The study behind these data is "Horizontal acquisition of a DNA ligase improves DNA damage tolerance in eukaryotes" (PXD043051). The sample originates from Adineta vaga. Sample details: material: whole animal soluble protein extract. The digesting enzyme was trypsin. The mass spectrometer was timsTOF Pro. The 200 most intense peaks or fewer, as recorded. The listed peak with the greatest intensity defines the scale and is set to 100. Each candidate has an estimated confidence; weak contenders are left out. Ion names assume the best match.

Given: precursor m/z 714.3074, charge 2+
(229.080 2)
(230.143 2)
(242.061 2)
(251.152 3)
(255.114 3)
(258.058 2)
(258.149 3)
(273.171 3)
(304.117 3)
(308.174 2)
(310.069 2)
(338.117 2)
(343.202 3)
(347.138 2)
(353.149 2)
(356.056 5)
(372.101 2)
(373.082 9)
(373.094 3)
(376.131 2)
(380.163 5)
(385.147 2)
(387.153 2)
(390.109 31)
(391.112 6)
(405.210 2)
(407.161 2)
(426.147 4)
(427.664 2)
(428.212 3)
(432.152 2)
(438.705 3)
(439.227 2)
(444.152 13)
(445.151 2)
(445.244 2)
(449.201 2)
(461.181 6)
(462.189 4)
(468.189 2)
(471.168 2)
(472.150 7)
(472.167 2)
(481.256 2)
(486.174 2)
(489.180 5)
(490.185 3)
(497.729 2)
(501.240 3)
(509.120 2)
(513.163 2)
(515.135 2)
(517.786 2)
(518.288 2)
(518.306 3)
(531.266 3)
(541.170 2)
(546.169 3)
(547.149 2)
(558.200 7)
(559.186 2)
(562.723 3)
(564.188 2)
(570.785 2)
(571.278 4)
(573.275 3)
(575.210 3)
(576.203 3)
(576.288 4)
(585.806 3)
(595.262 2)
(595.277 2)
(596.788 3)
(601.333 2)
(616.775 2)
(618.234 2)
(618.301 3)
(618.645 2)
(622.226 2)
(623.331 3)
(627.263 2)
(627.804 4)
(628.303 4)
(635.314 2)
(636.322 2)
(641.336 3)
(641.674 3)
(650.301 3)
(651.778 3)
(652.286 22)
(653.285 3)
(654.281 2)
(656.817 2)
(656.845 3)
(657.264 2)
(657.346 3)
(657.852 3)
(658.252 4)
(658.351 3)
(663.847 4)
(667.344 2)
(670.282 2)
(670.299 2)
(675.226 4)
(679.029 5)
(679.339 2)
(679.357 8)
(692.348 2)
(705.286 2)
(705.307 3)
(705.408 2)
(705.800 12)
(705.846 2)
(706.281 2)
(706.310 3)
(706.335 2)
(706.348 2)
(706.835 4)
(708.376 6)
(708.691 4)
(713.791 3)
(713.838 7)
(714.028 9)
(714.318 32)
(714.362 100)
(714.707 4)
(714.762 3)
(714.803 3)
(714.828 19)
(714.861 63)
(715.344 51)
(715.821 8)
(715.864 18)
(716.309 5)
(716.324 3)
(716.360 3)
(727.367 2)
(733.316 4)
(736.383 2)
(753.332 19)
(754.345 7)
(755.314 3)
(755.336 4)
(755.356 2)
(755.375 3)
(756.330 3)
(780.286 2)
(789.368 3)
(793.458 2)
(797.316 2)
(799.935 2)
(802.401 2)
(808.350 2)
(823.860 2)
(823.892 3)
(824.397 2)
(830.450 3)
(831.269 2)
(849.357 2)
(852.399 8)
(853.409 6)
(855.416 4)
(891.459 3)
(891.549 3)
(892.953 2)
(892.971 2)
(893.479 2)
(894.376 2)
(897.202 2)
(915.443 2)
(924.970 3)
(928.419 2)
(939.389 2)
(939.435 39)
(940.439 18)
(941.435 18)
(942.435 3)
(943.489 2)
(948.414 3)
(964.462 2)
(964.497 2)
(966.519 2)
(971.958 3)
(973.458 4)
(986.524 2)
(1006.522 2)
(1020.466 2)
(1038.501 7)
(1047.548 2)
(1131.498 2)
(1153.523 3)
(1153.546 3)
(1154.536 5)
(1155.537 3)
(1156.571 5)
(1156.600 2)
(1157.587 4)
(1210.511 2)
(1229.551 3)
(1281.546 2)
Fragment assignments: 939.435 [y8] | 390.109 [b3] | 652.286 [y5] | 753.332 [y6] | 941.435 [y8+2i] | 940.439 [y8+i] | 705.800 [parent-17^2] | 373.082 [b3-17] | 852.399 [y7] | 558.200 [b5-18] | 472.150 [b4-17] | 1038.501 [y9] | 461.181 [a4] | 853.409 [y7+i] | 391.112 [b3+i] | 489.180 [b4] | 658.252 [b6-17] | 576.203 [b5] | 490.185 [b4+i] | 1153.523 [y10] | 653.285 [y5+i] | 942.435 [y8+3i] | 705.307 [parent-18^2] | 559.186 [b5-17] | 258.058 [b2-17] | 471.168 [b4-18] | 657.264 [b6-18] | 372.101 [b3-18] | 595.262 [y4]
Rank 1: C[Carbamidomethyl]NDVSVTGYC[Carbamidomethyl]PR - 99%
Elemental formula: C57H90N18O21S2
Precursor mass error: +2.3 ppm
Intensity explained: 25%
Bonds covered: 7 of 11
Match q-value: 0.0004
Neutral mass: 1426.600 Da
Order not fixed by the main ion series: C1-N2, Y9-R12